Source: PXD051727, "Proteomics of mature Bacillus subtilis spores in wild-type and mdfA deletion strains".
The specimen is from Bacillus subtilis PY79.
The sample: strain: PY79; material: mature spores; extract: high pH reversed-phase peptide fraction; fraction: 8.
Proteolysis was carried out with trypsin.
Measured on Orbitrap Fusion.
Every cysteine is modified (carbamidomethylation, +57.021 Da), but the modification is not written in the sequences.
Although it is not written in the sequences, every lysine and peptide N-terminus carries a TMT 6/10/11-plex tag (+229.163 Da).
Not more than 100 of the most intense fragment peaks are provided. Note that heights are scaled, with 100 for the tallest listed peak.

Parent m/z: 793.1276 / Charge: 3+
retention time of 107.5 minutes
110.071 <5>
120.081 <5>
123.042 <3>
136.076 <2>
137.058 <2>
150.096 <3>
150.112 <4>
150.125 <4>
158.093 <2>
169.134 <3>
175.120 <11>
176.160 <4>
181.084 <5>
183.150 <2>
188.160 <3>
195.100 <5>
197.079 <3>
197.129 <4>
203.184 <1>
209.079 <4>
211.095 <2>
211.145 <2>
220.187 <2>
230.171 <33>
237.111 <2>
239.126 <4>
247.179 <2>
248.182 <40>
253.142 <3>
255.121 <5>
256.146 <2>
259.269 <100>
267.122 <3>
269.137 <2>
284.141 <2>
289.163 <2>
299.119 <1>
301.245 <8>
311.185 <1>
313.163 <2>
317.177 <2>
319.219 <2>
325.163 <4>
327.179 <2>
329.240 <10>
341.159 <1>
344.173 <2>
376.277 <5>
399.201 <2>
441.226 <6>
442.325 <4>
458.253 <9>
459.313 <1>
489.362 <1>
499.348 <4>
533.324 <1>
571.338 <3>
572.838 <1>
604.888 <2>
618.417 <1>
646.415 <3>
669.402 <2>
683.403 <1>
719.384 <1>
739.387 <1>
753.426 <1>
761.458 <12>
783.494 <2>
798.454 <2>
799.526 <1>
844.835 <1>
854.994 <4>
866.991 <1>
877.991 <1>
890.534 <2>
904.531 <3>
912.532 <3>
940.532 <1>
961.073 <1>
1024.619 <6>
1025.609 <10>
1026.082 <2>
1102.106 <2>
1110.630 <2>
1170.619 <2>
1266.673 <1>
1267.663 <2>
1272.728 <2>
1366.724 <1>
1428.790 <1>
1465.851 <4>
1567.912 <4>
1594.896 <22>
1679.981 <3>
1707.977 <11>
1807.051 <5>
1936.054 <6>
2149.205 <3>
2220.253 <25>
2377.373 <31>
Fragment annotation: 120.081 (immonium F), 158.093 (y1-NH3+), 175.120 (y1+), 230.171 (tag ion), 301.245 (a1+), 329.240 (b1+), 344.173 (y2-NH3+), 441.226 (y3-NH3+), 442.325 (b2+), 458.253 (y3+), 499.348 (b3+), 571.338 (y4+), 618.417 (a4+), 646.415 (b4+), 783.494 (y6+), 912.532 (y7+), 1170.619 (y9+), 1465.851 (b9+), 1594.896 (b10+), 1679.981 (a11+), 1707.977 (b11+), 1807.051 (b12+), 1936.054 (y14+), 2377.373 (prec+)
Likeliest peptide: VLGFFGKEEELVIPWR
Confidence in the match: 0.99
Also possible: nothing close
Molecular formula: C109[13C]8H179N23[15N]2O27 | Calculated mass: 2376.3611 Da | Mass error: -0.1 ppm | Explained intensity: 35% | Backbone bonds with an ion: 11 of 15 | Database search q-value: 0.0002 | Protein: Probable sporulation protein YlmC (ylmC, O31725) | Protein positions: 47-62 | Precursor neutral mass: 2376.361 Da | Order taken from the database: F5-K7, P14-W15